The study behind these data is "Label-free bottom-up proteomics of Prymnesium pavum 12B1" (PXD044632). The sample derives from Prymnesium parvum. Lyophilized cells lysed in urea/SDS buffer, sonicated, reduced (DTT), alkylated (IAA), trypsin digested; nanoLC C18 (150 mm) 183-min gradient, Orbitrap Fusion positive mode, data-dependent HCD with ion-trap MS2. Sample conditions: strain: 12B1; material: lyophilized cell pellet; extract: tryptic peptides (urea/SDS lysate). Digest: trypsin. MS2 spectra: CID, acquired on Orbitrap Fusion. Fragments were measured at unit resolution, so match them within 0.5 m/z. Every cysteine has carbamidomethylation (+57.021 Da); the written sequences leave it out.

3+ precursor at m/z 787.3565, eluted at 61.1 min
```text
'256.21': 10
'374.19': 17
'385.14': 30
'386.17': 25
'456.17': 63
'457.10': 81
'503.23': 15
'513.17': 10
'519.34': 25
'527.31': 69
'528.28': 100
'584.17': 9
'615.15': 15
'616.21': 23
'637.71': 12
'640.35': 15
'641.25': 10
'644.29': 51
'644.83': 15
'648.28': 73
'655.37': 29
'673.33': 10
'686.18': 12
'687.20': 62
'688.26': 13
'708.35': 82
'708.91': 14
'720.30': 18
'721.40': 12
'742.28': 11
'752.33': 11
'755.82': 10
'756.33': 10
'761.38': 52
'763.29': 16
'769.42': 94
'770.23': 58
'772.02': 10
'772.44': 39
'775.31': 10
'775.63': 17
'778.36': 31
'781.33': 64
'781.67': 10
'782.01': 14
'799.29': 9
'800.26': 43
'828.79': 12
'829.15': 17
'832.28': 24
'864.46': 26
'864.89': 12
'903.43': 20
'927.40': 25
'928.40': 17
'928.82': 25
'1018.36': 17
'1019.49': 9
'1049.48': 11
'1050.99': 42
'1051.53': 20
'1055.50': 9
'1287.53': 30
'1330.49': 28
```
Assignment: QMDEEALQKPGDDAAIENTER (0.99)
Monoisotopic mass: 2359.0598 Da
Precursor mass error: -5.1 ppm
Matched intensity: 48%
Bonds covered: 13 of 20
Source protein: SKI-interacting protein SKIP SNW domain-containing protein (AB1Y20_017145, A0AB34IAN8)
Residues: 119-139
Measured neutral mass: 2359.048 Da
Peak identities:
mz,ion
708.35,y13++
648.28,y5
781.33,precursor-H2O+++
687.20,b6-NH3
761.38,y6
644.29,y12++
800.26,b15++
1050.99,y19++
772.44,y14++
1287.53,y12
864.46,y16++
519.34,y4
927.40,b8-H2O
928.82,y17++
832.28,y7
616.21,b5-NH3
903.43,y8
720.30,b13-H2O++
928.40,b8-H2O isotope
829.15,y15++
1018.36,y9
615.15,b5-H2O
688.26,b6-NH3 isotope
686.18,b6-H2O
755.82,b14-H2O++
1019.49,y9 isotope
799.29,b7-H2O
1055.50,b9-H2O